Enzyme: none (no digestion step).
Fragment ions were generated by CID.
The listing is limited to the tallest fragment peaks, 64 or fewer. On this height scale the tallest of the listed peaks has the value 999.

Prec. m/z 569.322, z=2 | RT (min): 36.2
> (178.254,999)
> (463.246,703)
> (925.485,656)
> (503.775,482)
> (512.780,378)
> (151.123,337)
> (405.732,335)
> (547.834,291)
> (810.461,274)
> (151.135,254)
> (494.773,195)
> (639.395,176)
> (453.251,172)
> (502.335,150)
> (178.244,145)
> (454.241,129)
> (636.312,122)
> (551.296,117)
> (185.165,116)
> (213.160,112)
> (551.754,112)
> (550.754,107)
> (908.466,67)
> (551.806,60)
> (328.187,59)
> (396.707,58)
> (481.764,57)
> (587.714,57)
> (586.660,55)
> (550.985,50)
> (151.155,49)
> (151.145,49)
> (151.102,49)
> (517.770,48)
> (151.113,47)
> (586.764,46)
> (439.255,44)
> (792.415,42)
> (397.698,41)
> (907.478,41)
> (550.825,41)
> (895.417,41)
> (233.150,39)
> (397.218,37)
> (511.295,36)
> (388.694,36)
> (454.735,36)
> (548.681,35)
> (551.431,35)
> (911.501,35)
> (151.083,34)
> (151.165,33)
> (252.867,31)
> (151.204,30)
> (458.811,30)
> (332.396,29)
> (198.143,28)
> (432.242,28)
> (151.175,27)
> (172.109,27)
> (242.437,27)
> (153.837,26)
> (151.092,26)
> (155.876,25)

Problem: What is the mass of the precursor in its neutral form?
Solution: (m/z − 1.00728) × 2 = 1136.629 Da.

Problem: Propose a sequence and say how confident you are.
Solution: IVDGNHRLTL (confidence 99%)

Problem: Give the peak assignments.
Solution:
233.15: y2 +TL
502.34: y4 +RL
639.40: y5 +H
810.46: y7 +GN
405.73: y7 2+
925.49: y8 +D
463.25: y8 2+
512.78: y9 2+ +V
213.16: b2 +IV
328.19: b3 +D
636.31: b6 +GNH
792.42: b7 +R
396.71: b7 2+
453.25: b8 2+ +L
503.78: b9 2+ +T
397.22: y7-NH3 2+
907.48: y8-H2O
908.47: y8-NH3
454.24: y8-H2O 2+
454.74: y8-NH3 2+
494.77: b9-H2O 2+
185.17: a2

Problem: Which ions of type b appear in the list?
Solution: b2, b3, b6, b7, b8 and b9.

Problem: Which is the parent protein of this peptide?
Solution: Spectrin beta chain, non-erythrocytic 1 (SPTBN1, Q01082), residues 138 to 147; it is shared, with other genes numbering 2.

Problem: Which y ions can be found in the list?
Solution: y2, y4, y5, y7, y8 and y9.

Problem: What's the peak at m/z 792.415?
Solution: The annotation at m/z 792.415 is b7, which stands for the first 7 residues (IVDGNHR), charge 1+.